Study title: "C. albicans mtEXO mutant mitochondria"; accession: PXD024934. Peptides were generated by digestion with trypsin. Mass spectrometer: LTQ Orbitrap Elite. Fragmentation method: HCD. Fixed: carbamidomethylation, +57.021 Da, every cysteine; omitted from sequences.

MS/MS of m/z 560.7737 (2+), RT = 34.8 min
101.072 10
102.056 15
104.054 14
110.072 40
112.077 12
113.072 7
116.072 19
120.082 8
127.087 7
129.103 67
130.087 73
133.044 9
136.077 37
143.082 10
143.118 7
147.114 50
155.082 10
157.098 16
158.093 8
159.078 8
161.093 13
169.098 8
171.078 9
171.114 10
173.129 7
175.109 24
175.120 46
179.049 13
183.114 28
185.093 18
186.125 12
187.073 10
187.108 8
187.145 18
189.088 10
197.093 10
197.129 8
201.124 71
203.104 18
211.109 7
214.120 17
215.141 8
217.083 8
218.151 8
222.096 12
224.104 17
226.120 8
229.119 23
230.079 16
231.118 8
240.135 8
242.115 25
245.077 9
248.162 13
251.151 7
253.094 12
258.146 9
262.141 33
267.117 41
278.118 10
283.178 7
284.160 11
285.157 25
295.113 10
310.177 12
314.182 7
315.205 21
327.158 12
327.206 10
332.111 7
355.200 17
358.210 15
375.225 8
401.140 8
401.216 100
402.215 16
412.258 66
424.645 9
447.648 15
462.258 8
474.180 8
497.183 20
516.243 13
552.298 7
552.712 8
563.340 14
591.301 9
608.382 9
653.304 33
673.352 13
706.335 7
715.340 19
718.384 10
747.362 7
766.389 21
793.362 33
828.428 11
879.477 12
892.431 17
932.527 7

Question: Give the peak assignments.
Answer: 147.114 is y1; 262.141 is y2; 375.225 is y3; 462.258 is y4; 591.301 is y5; 706.335 is y6; 793.362 is y7; 892.431 is y8; 229.119 is b2; 129.103 is y1-H2O; 130.087 is y1-NH3; 211.109 is b2-H2O; 310.177 is b3-H2O; 102.056 is a1; 201.124 is a2; 332.111 is internal SDE

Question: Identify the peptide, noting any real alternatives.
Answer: EVVSDESIDK [very high, 99%]

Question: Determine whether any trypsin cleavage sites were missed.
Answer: Zero missed sites.

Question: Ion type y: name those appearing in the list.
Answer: y1, y2, y3, y4, y5, y6, y7 and y8.

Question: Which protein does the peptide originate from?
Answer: Copper transport protein CTR1 (CTR1, Q59NP1), residues 153 to 162.